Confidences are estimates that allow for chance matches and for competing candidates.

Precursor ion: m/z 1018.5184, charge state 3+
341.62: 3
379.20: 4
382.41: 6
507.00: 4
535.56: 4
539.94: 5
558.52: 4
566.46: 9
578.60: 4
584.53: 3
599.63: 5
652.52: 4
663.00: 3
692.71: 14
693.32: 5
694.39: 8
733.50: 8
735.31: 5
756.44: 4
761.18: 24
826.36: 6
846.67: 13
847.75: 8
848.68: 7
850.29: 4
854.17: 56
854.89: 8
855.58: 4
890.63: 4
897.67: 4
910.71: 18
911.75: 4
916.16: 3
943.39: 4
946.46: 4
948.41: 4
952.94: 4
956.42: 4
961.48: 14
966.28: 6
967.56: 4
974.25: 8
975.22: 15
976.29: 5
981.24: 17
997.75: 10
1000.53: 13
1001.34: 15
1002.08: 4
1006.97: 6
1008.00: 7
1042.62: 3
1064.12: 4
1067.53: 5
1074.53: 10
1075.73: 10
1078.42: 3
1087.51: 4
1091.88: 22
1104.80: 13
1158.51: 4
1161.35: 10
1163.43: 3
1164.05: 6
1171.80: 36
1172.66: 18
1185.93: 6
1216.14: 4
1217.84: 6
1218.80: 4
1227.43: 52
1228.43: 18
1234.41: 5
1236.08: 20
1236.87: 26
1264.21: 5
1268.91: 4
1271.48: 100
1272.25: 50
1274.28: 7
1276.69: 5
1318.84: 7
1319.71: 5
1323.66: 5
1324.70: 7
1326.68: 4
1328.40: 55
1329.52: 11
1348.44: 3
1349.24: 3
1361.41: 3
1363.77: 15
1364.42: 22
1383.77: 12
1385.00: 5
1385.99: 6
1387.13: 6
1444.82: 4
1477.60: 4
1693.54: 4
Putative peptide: LGGTALAQC[Carbamidomethyl]FSQLGEHPPDLDLPENLVR[Label:13C(6)]
Estimated confidence: 99%
Modified residues: carbamidomethylation on C9 and a heavy SILAC label on R28; Chemical formula: C127[13C]6H211N37O43S; Monoisotopic mass: 3052.5383 Da; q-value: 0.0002; Source protein: Phosphoribosylformylglycinamidine synthase (Pfas, Q5SUR0); Location: 862-889; Species: Mus musculus; Measured neutral mass: 3052.533 Da; Order not shown by the fragments: L1-L6, F10-Q12, G14-E15, P17-D19, P23-E24, N25-R28
Peak assignments: 566.46 b7-H2O | 584.53 b7 | 692.71 y12²⁺ | 733.50 y6 | 761.18 y13²⁺ | 846.67 y7 | 847.75 y7 isotope | 854.17 y15²⁺ | 910.71 y16²⁺ | 961.48 y8 | 981.24 y27³⁺ or b19-H2O²⁺ | 1074.53 y9 | 1091.88 y19²⁺ | 1104.80 b21²⁺ | 1161.35 b22²⁺ | 1171.80 y20²⁺ | 1236.08 y21²⁺ | 1271.48 y22²⁺ | 1274.28 b24²⁺ | 1383.77 y12

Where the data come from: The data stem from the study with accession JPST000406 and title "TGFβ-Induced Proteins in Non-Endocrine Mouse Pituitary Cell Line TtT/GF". This one is from Mus musculus. Sample details: strain: TtT/GF; material: cultured cells; silac mix: vehicle (light) and TGFβ (heavy); fraction: fraction 4. The digest was prepared with trypsin. Data were collected on LTQ Orbitrap. Fragment tolerance: 0.5 m/z.